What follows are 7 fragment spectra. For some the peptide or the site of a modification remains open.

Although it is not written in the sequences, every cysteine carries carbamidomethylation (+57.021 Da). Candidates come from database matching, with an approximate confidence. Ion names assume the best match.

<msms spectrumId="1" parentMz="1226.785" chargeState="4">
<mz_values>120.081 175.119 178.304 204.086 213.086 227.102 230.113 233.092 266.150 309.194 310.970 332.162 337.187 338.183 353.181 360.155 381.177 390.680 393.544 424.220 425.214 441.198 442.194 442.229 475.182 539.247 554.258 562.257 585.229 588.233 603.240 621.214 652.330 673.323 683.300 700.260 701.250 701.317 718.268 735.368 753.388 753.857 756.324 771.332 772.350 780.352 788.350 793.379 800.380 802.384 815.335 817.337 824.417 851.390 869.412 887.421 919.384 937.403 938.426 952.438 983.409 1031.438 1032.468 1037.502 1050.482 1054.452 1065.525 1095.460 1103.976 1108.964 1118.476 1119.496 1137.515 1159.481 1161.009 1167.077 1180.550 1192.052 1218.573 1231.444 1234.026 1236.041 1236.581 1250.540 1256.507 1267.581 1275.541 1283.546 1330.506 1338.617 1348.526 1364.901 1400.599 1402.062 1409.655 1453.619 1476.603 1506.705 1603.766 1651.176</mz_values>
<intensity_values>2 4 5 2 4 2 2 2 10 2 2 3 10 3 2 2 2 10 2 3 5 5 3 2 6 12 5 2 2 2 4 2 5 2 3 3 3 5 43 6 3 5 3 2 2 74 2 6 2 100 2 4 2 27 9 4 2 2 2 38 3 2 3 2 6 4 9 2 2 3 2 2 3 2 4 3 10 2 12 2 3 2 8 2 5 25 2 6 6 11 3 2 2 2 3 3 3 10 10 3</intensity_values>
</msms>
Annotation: 175.12: y1 +R, 338.18: y2 +Y, 425.21: y3 +S, 554.26: y4 +E, 683.30: y5 +E, 780.35: y6 +P, 390.68: y6(2+), 851.39: y7 +A, 952.44: y8 +T, 1065.53: y9 +I, 1180.55: y10 +D, 1267.58: y11 +S, 1338.62: y12 +A, 1409.66: y13 +A, 1506.71: y14 +P, 753.86: y14(2+), 1603.77: y15 +P, 802.38: y15(2+), 1161.01: y21(2+), 937.40: b8, 1050.48: b9 +L, 1137.52: b10 +S, 1236.58: b11 +V, 1651.18: b29(2+), 793.38: y15-18(2+), 1103.98: y20-17(2+), 233.09: b2-18, 332.16: b3-18, 772.35: b7-18, 919.38: b8-18, 1032.47: b9-18, 1119.50: b10-18, 1218.57: b11-18, 1283.55: b23-18(2+), 213.09: internal PD, 227.10: internal PE, 230.11: internal AAS, 266.15: internal PPA, 337.19: internal PPAA, 360.16: internal PDF, 381.18: internal DPPA, 424.22: internal PPAAS, 441.20: internal PDLD, 442.19: internal PAASD, 442.23: internal PSASV, 475.18: internal PDFD, 539.25: internal PPAASD, 588.23: internal PDLDM[Oxidation], 603.24: internal PDFDQ, 701.32: internal PDLDM[Oxidation]L, 718.27: internal PDFDQD, 120.08: immonium F
Peptide candidates:
#1 YSVPDLDM[Oxidation]LSVPDFDQHS[Phospho]PSASVPDFDQDPPAASDITAPEESYR, low, 55%
#2 YSVPDLDM[Oxidation]LSVPDFDQHSPSAS[Phospho]VPDFDQDPPAASDITAPEESYR, very low, 20%
#3 YSVPDLDM[Oxidation]LSVPDFDQHSPS[Phospho]ASVPDFDQDPPAASDITAPEESYR, very low, 15%

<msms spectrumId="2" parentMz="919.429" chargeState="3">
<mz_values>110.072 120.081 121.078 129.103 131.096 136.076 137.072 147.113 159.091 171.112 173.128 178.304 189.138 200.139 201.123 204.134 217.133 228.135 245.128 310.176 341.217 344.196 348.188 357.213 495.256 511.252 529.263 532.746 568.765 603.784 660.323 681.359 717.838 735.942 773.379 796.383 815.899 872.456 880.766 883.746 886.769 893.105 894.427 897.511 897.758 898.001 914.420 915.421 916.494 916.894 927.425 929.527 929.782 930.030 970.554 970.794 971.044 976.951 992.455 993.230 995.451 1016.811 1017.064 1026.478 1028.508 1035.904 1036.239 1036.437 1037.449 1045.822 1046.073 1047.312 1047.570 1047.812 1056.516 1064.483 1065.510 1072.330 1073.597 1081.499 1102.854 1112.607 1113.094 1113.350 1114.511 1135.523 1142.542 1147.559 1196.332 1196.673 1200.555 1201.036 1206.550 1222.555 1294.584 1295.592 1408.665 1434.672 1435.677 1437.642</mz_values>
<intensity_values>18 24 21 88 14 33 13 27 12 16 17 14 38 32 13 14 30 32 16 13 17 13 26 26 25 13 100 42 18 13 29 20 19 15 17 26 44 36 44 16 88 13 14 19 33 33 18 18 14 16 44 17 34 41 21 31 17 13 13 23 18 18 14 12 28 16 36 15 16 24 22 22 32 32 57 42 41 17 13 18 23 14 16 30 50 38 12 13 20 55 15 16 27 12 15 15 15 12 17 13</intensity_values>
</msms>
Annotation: 147.11: y1 +K, 204.13: y2 +G, 348.19: y4 +GS, 495.26: y5 +F, 681.36: y7 +SV, 796.38: y8 +D, 927.43: y9 +M, 1064.48: y10 +H, 532.75: y10(2+), 1135.52: y11 +A, 1206.55: y12 +A, 603.78: y12(2+), 660.32: y13(2+) +L, 1434.67: y14 +D, 717.84: y14(2+), 815.90: y16(2+) +PV, 992.46: y19(2+) +VSS[Phospho], 1114.51: y21(2+) +PF, 357.21: b3 +KID, 529.26: b5 +GD, 773.38: b7 +PF, 872.46: b8 +V, 1437.64: b13, 915.42: b17(2+), 129.10: y1-18, 1065.51: y21-98(2+), 511.25: b5-18, 1028.51: b10-98, 886.77: parent-98(3+), 344.20: internal PFV, 110.07: immonium H, 120.08: immonium F, 1435.68: y14+i
Peptide candidates:
#1 KIDGDPFVSS[Phospho]PVDLAAHMDSVFGSGK, medium, 75%
#2 KIDGDPFVS[Phospho]SPVDLAAHMDSVFGSGK, very low, 25%

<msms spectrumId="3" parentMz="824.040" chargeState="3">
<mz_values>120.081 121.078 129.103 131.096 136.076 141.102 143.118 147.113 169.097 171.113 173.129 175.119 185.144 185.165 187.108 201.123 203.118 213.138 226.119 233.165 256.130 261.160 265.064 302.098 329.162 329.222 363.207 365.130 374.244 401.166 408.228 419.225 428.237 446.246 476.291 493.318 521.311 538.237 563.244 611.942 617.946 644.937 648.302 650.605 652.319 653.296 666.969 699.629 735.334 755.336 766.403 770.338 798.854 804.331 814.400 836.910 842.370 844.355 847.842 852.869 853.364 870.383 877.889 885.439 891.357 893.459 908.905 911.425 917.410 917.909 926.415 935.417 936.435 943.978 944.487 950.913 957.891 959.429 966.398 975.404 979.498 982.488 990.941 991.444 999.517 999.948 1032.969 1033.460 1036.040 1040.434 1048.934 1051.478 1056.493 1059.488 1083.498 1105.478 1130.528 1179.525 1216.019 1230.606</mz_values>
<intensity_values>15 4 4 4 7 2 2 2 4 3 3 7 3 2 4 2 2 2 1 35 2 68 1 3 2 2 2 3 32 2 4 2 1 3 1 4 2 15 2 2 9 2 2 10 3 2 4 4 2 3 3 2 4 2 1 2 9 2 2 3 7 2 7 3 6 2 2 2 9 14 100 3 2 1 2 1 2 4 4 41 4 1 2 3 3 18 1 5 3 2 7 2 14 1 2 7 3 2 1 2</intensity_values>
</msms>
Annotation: 175.12: y1 +R, 446.25: y3 +RD, 648.30: y5 +SD, 1051.48: y9, 1179.53: y10 +Q, 804.33: y14(2+), 847.84: y15(2+) +S, 891.36: y16(2+) +S, 975.40: y18(2+) +PA, 1048.93: y19(2+) +F, 699.63: y19(3+), 1105.48: y20(2+) +L, 261.16: b2 +LF, 374.24: b3 +L, 521.31: b4 +F, 428.24: y3-18, 1033.46: y9-18, 653.30: y12-98(2+), 755.34: y14-98(2+), 798.85: y15-98(2+), 842.37: y16-98(2+), 877.89: y17-98(2+), 926.42: y18-98(2+), 966.40: y18-18(2+), 999.95: y19-98(2+), 1040.43: y19-17(2+), 1056.49: y20-98(2+), 233.17: a2, 493.32: a4, 141.10: internal PA-28, 169.10: internal PA, 256.13: internal PAS, 408.23: internal FLF, 120.08: immonium F
Peptide candidates:
#1 LFLFPASSGFGS[Phospho]QSSTQSDRDR, low, 40%
#2 LFLFPASSGFGSQSS[Phospho]TQSDRDR, very low, 25%
#3 LFLFPASSGFGSQS[Phospho]STQSDRDR, very low, 15%
#4 LFLFPASSGFGSQSST[Phospho]QSDRDR, very low, 10%

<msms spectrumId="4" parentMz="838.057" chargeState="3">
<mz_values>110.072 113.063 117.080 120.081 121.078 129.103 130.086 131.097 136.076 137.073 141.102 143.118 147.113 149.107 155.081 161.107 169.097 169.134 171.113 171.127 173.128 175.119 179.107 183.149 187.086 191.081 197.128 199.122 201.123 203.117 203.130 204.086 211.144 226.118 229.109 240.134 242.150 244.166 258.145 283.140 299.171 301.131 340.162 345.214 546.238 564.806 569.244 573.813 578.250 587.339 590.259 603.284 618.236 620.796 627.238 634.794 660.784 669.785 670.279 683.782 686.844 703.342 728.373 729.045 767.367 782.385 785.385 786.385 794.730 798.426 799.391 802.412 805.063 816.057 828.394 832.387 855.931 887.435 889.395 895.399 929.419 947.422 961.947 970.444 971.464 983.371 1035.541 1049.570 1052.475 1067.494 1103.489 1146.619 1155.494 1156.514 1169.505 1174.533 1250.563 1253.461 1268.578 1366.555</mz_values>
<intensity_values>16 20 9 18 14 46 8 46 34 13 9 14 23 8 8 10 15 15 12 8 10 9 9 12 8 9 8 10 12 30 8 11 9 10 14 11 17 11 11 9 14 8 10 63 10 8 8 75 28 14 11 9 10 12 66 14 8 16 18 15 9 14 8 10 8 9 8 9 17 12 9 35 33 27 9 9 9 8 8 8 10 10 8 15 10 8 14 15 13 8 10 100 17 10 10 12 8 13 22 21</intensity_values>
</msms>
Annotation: none
Peptide candidates: no reliable match

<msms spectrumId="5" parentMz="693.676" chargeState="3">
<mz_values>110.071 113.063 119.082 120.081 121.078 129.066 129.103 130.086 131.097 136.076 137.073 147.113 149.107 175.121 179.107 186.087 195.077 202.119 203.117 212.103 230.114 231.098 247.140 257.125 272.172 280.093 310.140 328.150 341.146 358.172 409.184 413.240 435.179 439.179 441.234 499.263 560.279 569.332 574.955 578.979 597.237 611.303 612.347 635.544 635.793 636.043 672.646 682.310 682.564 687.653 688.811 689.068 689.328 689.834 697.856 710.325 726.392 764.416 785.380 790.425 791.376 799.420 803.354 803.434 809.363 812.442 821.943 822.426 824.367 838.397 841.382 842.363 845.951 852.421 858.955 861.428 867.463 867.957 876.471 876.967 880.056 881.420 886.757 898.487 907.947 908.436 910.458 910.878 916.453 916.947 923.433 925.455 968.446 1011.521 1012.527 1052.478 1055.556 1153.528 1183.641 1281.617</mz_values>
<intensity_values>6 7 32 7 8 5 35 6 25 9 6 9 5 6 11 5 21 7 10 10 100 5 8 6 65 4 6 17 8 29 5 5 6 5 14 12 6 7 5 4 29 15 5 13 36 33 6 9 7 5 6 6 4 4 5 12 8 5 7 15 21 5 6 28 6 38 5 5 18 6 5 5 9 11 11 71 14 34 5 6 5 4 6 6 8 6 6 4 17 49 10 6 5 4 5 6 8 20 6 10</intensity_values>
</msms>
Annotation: 175.12: y1 +R, 272.17: y2 +P, 597.24: y5 +GTS[Phospho], 710.33: y6 +L, 824.37: y7 +N, 923.43: y8 +V, 1052.48: y9 +E, 1153.53: y10 +T, 1281.62: y11 +K, 697.86: y12(2+) +I, 861.43: y15(2+) +PTE, 925.46: y16(2+) +Q, 230.11: b2 +TQ, 358.17: b3 +Q, 499.26: y5-98, 612.35: y6-98, 726.39: y7-98, 1055.56: y10-98, 1183.64: y11-98, 852.42: y15-18(2+), 876.47: y16-98(2+), 916.45: y16-18(2+), 916.95: y16-17(2+), 212.10: b2-18, 341.15: b3-17, 202.12: a2, 231.10: internal TE, 257.13: internal QQ, 310.14: internal PTE-18, 328.15: internal PTE, 441.23: internal PTEI, 569.33: internal PTEIK, 876.97: y16-98(2+)+i
Peptide candidates:
#1 TQQPTEIKTEVNLGTS[Phospho]PR, fairly high, 95%
Mods: phosphorylation on S16
Calculated mass: 2078.0045 Da
Source protein: Transcriptional corepressor LEUNIG_HOMOLOG (LUH, O48847)

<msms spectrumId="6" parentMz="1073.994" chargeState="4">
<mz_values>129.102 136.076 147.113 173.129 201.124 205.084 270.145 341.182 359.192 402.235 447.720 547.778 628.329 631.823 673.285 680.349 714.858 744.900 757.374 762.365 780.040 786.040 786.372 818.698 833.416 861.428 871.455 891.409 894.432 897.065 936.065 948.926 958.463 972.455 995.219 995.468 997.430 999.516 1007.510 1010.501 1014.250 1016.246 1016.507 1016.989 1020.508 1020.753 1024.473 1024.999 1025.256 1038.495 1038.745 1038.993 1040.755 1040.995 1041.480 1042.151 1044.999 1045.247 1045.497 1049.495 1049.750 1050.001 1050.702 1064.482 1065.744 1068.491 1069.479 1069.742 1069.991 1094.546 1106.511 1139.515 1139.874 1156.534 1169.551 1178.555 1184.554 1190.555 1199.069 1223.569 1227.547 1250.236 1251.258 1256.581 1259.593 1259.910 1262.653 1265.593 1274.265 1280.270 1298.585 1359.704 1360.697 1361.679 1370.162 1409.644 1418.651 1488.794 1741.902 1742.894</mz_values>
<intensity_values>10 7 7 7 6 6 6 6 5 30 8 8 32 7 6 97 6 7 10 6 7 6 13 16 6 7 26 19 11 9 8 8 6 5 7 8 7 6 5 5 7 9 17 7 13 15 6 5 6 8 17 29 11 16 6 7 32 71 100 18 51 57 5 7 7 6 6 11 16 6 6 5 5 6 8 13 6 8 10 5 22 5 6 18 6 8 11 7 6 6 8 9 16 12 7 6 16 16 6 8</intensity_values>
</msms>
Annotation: none
Peptide candidates: not identified

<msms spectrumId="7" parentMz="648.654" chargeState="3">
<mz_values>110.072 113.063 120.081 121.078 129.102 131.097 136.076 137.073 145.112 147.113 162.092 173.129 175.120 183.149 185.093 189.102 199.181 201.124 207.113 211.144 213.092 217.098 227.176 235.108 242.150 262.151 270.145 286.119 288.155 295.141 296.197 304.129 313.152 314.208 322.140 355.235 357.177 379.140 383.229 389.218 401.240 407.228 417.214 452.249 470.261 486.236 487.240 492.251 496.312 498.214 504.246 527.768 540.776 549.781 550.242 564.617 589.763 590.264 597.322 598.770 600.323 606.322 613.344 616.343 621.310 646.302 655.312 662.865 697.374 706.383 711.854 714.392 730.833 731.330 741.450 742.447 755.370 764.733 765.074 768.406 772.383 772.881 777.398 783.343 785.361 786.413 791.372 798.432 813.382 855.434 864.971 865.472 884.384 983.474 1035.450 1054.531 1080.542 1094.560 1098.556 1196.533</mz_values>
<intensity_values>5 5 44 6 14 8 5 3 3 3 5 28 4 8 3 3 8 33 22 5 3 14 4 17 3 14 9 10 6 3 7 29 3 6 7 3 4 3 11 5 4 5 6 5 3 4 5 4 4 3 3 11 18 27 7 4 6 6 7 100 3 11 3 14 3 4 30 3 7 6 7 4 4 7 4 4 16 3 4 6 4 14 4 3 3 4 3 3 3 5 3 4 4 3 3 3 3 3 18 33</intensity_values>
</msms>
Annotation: 175.12: y1 +R, 262.15: y2 +S, 616.34: y5 +PKE, 783.34: y6 +S[Phospho], 884.38: y7 +T, 550.24: y9(2+) +SQ, 1196.53: y10 +P, 598.77: y10(2+), 655.31: y11(2+) +L, 711.85: y12(2+) +L, 755.37: y13(2+) +S, 855.43: y15(2+) +SL, 235.11: b2 +FS, 322.14: b3 +S, 786.41: y7-98, 498.21: y8-17(2+), 1098.56: y10-98, 549.78: y10-98(2+), 589.76: y10-18(2+), 606.32: y11-98(2+), 646.30: y11-18(2+), 662.87: y12-98(2+), 706.38: y13-98(2+), 217.10: b2-18, 304.13: b3-18, 417.21: b4-18, 504.25: b5-18, 207.11: a2, 173.13: internal SL-28, 183.15: internal LP-28, 185.09: internal PS, 199.18: internal LL-28, 201.12: internal SL, 211.14: internal LP, 227.18: internal LL, 270.15: internal SSL-18, 288.16: internal SSL, 295.14: internal PSQ-18, 296.20: internal LSL-18, 313.15: internal PSQ, 314.21: internal LSL, 401.24: internal SLSL, 120.08: immonium F, 590.26: y10-18(2+)+i
Peptide candidates:
#1 FSSLSLLPSQTS[Phospho]PKESR, fairly high, 95%
Mods: phosphorylation on S12
Calculated mass: 1942.9401 Da
Source protein: Protein-tyrosine-phosphatase MKP1 (MKP1, Q9C5S1)

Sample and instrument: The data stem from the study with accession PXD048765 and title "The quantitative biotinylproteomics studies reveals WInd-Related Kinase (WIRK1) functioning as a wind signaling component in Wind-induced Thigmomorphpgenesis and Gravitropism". Derived from Arabidopsis thaliana. Instrument used: Orbitrap Fusion Lumos.